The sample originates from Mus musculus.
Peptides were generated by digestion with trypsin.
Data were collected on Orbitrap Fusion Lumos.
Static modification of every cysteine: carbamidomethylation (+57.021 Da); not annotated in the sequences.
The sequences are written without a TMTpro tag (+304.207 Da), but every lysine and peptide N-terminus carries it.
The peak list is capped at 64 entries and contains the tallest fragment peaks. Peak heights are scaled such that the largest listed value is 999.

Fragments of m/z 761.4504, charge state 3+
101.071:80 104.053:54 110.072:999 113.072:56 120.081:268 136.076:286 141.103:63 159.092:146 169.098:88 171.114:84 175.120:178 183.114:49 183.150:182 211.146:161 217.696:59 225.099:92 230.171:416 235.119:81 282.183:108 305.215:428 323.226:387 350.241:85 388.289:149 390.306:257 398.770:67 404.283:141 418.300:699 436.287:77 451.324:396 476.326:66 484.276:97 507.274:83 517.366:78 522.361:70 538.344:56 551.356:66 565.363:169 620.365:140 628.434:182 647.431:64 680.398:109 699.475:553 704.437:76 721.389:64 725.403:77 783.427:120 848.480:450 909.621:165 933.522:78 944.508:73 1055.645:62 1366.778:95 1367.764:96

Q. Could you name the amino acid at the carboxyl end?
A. Lysine, i.e. K.

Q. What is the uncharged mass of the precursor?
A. Result 2281.329 Da; calc: (m/z − 1.00728) × 3.

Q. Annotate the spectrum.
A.
451.32,y1 +K
565.36,y2 +N
680.40,y3 +D
848.48,y5 +PA
418.30,b1 +L
628.43,b3 +PI
699.48,b4 +A
909.62,b6 +PL
484.28,y6-H2O^2+
783.43,y12-H2O^2+
390.31,a1
141.10,int AP-CO
169.10,int AP
183.15,int PI-CO
211.15,int PI
225.10,int SH
235.12,int HP
282.18,int PIA
104.05,Imm-M
110.07,Imm-H
305.22,tag ion

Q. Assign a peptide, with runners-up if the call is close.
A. LPIAPLIMGSHPADNK (0.99)

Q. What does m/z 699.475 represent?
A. m/z 699.475 is identified as b4, representing the first 4 residues (LPIA), charge 1+.

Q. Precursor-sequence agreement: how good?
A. Error in ppm: +7.9 (calculated m/z 761.4444).

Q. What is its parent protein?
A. Mediator of RNA polymerase II transcription subunit 1 (Med1, Q925J9), residues 268 to 283.